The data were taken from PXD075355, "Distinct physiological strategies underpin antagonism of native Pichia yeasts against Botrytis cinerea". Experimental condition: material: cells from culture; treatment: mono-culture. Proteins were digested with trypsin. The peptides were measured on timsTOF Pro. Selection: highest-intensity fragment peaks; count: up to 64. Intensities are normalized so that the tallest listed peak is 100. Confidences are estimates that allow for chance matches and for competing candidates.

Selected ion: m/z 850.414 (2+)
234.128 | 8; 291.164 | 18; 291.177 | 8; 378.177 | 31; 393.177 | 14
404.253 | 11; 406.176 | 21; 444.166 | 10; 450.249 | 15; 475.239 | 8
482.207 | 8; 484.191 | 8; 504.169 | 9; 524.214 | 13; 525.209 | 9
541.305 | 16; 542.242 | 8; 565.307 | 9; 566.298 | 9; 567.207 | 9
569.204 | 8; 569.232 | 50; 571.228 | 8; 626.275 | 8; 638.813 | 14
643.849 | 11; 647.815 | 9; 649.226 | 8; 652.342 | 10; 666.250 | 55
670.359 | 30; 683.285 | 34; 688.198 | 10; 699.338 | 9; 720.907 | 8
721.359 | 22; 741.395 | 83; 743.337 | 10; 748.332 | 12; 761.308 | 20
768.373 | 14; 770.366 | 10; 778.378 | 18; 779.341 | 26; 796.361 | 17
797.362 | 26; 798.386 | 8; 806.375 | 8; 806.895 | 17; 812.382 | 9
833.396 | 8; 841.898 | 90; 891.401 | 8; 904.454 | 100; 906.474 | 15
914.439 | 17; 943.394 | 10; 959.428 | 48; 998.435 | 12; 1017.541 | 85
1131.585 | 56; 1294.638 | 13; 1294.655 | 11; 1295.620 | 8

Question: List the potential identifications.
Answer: SGNFYNLYAEHIGSK - near certain

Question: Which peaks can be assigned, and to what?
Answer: 291.16 = y3 | 404.25 = y4 | 541.31 = y5 | 670.36 = y6 | 741.40 = y7 | 904.45 = y8 | 1017.54 = y9 | 1131.59 = y10 | 566.30 = y10^2 | 1294.64 = y11 | 647.82 = y11^2 | 721.36 = y12^2 | 778.38 = y13^2 | 806.90 = y14^2 | 406.18 = b4 | 569.23 = b5 | 683.29 = b6 | 796.36 = b7 | 959.43 = b8 | 652.34 = y6-H2O | 638.81 = y11-H2O^2 | 798.39 = y14-NH3^2 | 666.25 = b6-NH3 | 779.34 = b7-NH3 | 378.18 = a4 | 768.37 = a7 | 841.90 = precursor-NH3^2 | 482.21 = internal GNFY

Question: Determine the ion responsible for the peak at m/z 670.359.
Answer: The signal at m/z 670.359 corresponds to y6, namely the last 6 residues (EHIGSK), charge 1+.